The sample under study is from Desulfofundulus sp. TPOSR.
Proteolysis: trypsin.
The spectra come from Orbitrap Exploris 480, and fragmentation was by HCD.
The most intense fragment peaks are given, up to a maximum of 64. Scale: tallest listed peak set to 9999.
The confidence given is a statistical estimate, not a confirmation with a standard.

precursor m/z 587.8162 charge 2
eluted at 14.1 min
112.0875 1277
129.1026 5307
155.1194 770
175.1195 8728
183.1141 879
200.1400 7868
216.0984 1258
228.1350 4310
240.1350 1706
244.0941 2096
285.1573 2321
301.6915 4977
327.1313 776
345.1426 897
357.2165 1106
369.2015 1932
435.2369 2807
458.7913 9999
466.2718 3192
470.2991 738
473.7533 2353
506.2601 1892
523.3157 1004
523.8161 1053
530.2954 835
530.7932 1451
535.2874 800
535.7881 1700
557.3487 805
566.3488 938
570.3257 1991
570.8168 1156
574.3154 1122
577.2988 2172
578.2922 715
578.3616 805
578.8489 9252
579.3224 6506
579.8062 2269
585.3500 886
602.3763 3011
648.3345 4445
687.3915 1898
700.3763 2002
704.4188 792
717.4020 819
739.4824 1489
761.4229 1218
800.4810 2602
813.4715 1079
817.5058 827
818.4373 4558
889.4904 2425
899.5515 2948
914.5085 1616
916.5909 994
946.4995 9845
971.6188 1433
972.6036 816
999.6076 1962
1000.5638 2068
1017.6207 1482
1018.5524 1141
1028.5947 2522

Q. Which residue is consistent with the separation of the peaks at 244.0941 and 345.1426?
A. A gap of 101.0485 fits threonine (T), residue mass 101.0477.

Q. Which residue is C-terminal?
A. R, that is, arginine.

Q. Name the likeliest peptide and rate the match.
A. NETLDSALRR, near certain

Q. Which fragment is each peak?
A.
R-NH3 immonium 112.0875
y1+ 175.1195
a2+ 216.0984
b2+ 244.0941
y5++ 301.6915
b3-H2O+ 327.1313
b3+ 345.1426
y8++ 466.2718
y9++ 530.7932
y5-NH3+ 585.3500
y5+ 602.3763
y6-NH3+ 700.3763
y6+ 717.4020
y8-NH3+ 914.5085